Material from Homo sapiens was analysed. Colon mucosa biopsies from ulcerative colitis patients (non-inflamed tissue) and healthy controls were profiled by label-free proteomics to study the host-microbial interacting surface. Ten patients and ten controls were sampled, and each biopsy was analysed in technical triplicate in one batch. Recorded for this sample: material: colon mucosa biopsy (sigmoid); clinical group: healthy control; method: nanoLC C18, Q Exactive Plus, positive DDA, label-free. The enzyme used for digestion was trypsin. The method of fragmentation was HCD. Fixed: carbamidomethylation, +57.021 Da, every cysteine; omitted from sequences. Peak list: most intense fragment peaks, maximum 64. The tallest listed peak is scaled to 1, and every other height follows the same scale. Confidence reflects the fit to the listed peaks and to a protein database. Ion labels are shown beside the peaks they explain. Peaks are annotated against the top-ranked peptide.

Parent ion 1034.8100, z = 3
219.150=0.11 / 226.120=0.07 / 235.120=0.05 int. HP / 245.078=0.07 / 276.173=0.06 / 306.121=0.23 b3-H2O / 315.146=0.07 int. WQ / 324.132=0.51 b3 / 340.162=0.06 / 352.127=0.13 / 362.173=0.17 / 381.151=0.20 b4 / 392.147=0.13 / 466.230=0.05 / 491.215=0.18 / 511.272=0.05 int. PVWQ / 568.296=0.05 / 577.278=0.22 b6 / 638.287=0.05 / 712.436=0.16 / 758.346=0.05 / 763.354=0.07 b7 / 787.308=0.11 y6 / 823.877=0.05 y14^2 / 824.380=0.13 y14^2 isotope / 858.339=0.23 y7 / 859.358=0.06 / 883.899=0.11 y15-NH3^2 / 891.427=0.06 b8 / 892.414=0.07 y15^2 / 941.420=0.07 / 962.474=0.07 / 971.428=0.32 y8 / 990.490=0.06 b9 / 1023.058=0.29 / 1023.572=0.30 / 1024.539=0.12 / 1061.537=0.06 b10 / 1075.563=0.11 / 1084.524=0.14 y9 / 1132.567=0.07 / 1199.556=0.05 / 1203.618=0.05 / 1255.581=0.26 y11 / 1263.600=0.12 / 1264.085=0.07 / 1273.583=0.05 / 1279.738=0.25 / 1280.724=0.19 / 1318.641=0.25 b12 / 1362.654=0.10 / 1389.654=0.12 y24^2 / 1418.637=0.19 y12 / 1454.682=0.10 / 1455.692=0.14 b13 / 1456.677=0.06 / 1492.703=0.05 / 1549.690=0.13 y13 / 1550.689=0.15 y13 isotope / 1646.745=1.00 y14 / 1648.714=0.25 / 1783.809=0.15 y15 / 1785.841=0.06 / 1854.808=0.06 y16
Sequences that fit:
1. GHEGPVWQVAWAHPMYGNILASCSYDR via the M+1 peak (90%)
PTMs: only the fixed ones
Molecular formula: C139H197N39O39S2
Calculated monoisotopic mass: 3100.4072 Da
Matched intensity: 58%
Cleavages seen: 17 of 26
Source protein: Protein SEC13 homolog (SEC13, P55735)
Position in protein: 55-81
Protein's organism: Homo sapiens
Residues the ladder does not order: G1-E3, P5-V6, G17-N18, S22-R27